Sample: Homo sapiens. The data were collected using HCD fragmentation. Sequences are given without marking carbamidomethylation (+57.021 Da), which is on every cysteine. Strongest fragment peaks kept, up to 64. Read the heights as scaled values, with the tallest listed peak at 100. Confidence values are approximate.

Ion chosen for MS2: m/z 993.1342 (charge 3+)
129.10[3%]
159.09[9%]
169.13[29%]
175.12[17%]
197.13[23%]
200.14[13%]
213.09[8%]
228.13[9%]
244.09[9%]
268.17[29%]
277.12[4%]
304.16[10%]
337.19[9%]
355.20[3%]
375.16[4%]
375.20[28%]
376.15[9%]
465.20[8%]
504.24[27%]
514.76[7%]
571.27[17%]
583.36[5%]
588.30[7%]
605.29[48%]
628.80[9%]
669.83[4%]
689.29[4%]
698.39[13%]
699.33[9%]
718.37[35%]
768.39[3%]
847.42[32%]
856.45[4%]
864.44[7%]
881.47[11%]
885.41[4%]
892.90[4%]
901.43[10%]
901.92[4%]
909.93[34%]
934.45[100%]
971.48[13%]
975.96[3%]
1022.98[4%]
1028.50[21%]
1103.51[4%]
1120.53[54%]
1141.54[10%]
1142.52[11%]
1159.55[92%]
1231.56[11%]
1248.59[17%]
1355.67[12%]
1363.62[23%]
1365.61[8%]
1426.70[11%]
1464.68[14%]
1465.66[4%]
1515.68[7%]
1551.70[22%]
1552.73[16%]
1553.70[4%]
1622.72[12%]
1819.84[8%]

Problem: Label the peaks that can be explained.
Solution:
159.09: immonium W
169.13: int. PV-CO
175.12: y1
197.13: int. PV
200.14: int. NI-CO
228.13: int. NI
244.09: int. DQ
268.17: int. PVA
304.16: y2
355.20: int. PVAS
375.20: y3
504.24: y4
514.76: b10++
571.27: b11-H2O++
583.36: b5
605.29: y5
628.80: b12++
669.83: b13-NH3++
698.39: b6
718.37: y6
768.39: b7-NH3
847.42: y7
856.45: b8
901.43: y16-NH3++
909.93: y16++
934.45: y8
971.48: b9
1028.50: b10
1103.51: y9-NH3
1120.53: y9
1141.54: b11-H2O
1142.52: b11-NH3
1159.55: b11
1231.56: y10-NH3
1248.59: y10
1355.67: b13
1363.62: y11
1426.70: b14
1551.70: y13
1622.72: y14

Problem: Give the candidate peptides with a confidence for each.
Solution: KNINLDSADGMPVASTDQWSELTEAER (very strong)

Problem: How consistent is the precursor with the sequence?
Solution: The mass error is +1.2 ppm, as the calculated m/z is 993.1330.

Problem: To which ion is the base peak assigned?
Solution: That's y8 at m/z 934.45, in other words the last 8 residues (SELTEAER), charge 1+.

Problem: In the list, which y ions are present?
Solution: y1, y2, y3, y4, y5, y6, y7, y8, y9, y10, y11, y13, y14 and y16.